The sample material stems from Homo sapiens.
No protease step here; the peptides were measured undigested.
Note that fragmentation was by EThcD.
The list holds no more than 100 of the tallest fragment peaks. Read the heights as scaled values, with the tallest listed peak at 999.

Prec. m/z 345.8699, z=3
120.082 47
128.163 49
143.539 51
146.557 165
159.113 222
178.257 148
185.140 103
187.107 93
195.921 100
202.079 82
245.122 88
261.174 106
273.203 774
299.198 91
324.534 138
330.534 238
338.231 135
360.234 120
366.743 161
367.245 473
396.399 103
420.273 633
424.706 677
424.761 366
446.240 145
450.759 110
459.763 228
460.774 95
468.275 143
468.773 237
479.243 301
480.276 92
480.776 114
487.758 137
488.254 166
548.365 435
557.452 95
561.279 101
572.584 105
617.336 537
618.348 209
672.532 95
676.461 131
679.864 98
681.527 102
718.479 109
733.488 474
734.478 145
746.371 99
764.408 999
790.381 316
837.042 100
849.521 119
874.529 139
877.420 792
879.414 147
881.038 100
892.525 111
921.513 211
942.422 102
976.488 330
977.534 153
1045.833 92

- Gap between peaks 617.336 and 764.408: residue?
  A difference of 147.072 is observed; it matches phenylalanine (F), residue mass 147.068.

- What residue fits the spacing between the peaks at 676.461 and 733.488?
  The gap amounts to 57.027; the matching residue is glycine (G) at residue mass 57.021.

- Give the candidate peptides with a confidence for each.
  {"VRFKKGDSV": "99%"}

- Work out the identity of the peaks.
  468.773: y_8++
245.122: z_5++
617.336: z_6+
764.408: z_7+
459.763: b_8++
273.203: c_2+
420.273: c_3+
548.365: c_4+
676.461: c_5+
733.488: c_6+
367.245: c_6++
424.761: c_7++
468.275: c_8++
187.107: y_2-H2O+
618.348: z_6+H+
921.513: z_8+H+
450.759: b_8-H2O++
120.082: imm(F)

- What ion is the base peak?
  At m/z 764.408: z_7+, corresponding to the last 7 residues (FKKGDSV), charge 1+.

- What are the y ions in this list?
  y8.